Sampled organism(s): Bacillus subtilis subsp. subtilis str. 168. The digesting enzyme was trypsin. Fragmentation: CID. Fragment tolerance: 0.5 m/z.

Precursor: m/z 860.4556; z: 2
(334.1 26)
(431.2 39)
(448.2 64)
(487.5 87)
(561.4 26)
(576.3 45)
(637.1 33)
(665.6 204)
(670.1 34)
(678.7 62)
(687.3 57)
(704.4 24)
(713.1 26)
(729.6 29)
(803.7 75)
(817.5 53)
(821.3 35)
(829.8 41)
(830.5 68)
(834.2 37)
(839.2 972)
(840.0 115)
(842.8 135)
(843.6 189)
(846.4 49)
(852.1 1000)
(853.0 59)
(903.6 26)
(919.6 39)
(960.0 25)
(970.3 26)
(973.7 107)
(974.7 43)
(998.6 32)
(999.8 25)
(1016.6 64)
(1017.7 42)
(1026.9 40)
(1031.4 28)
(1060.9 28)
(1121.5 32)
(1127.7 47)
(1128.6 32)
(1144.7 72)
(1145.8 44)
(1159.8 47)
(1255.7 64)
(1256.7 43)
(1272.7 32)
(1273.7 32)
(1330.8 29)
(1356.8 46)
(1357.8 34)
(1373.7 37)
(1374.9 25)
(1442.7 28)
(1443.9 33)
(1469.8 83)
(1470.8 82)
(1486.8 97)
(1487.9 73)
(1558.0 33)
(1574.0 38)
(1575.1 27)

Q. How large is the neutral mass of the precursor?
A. 1718.897 Da. Working: subtract the proton mass 1.00728 from the m/z, then multiply by 2.

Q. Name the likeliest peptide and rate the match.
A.
1) [Carbamyl]-AFEGLADRLQQTISK (highly likely, 90%)

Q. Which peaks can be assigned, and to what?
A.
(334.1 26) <?>
(431.2 39) <?>
(448.2 64) <?>
(487.5 87) <y8^2>
(561.4 26) <b5>
(576.3 45) <y5>
(637.1 33) <?>
(665.6 204) <y12^2>
(670.1 34) <?>
(678.7 62) <?>
(687.3 57) <?>
(704.4 24) <y6>
(713.1 26) <?>
(729.6 29) <?>
(803.7 75) <y14^2>
(817.5 53) <y7>
(821.3 35) <?>
(829.8 41) <?>
(830.5 68) <?>
(834.2 37) <?>
(839.2 972) <?>
(840.0 115) <?>
(842.8 135) <?>
(843.6 189) <?>
(846.4 49) <?>
(852.1 1000) <?>
(853.0 59) <?>
(903.6 26) <b8>
(919.6 39) <?>
(960.0 25) <?>
(970.3 26) <?>
(973.7 107) <y8>
(974.7 43) <y8+i>
(998.6 32) <b9-H2O>
(999.8 25) <b9-H2O+i>
(1016.6 64) <b9>
(1017.7 42) <b9+i>
(1026.9 40) <?>
(1031.4 28) <?>
(1060.9 28) <?>
(1121.5 32) <?>
(1127.7 47) <b10-NH3>
(1128.6 32) <b10-NH3+i>
(1144.7 72) <b10>
(1145.8 44) <b10+i>
(1159.8 47) <y10>
(1255.7 64) <?>
(1256.7 43) <?>
(1272.7 32) <?>
(1273.7 32) <?>
(1330.8 29) <?>
(1356.8 46) <b12-NH3>
(1357.8 34) <b12-NH3+i>
(1373.7 37) <b12>
(1374.9 25) <b12+i>
(1442.7 28) <?>
(1443.9 33) <?>
(1469.8 83) <b13-NH3>
(1470.8 82) <b13-NH3+i>
(1486.8 97) <b13>
(1487.9 73) <b13+i>
(1558.0 33) <?>
(1574.0 38) <b14>
(1575.1 27) <b14+i>